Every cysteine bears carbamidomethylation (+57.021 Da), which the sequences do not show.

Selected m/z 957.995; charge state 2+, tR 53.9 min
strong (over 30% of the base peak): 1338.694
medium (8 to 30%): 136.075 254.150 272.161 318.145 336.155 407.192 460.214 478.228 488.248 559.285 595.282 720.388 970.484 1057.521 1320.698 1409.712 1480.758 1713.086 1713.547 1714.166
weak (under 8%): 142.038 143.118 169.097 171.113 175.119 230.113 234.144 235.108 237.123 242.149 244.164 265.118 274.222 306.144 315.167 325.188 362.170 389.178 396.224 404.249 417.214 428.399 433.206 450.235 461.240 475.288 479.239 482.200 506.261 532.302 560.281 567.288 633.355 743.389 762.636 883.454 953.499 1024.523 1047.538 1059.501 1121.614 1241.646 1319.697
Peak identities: 234.144: y2 +SK, 404.249: y4 +GI, 475.288: y5 +A, 532.302: y6 +G, 633.355: y7 +T, 720.388: y8 +S, 883.454: y9 +Y, 970.484: y10 +S, 1057.521: y11 +S, 1241.646: y13 +AI, 1338.694: y14 +P, 1409.712: y15 +A, 1480.758: y16 +A, 171.113: b2 +VA, 272.161: b3 +T, 506.261: b5 +YA, 1320.698: y14-18, 254.150: b3-18, 417.214: b4-18, 488.248: b5-18, 559.285: b6-18, 143.118: a2, 244.164: a3, 169.097: int. AP, 230.113: int. TGA, 235.108: int. YA, 237.123: int. TY-28, 242.149: int. AGI, 265.118: int. TY, 306.144: int. YAA, 318.145: int. ATY-18, 336.155: int. ATY, 407.192: int. ATYA, 136.075: Y immonium
Sequence: VATYAAPAISSYSTGAGISK (confident)
Modified residues: none | Chemical formula: C85H135N21O29 | Calculated mass: 1913.9735 Da | Share of listed intensity explained: 70% | Bond coverage: 15 of 19 | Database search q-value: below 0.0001 | Neutral mass: 1913.975 Da | Order taken from the database: V1-A2, A8-I9, G17-I18, S19-K20

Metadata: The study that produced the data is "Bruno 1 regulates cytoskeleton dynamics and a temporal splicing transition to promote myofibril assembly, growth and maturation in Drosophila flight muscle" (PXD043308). The analysed material came from Drosophila melanogaster. Dissected flight muscle (30 flies per sample) processed with iST kit (trypsin); peptides separated on 25 cm C18 nanoLC column, 100 min gradient; Q Exactive HF, data-dependent top-10 acquisition, label-free. Experimental condition: material: flight muscle. Protease for the digest: trypsin. Instrument = Q Exactive HF; fragmentation = HCD.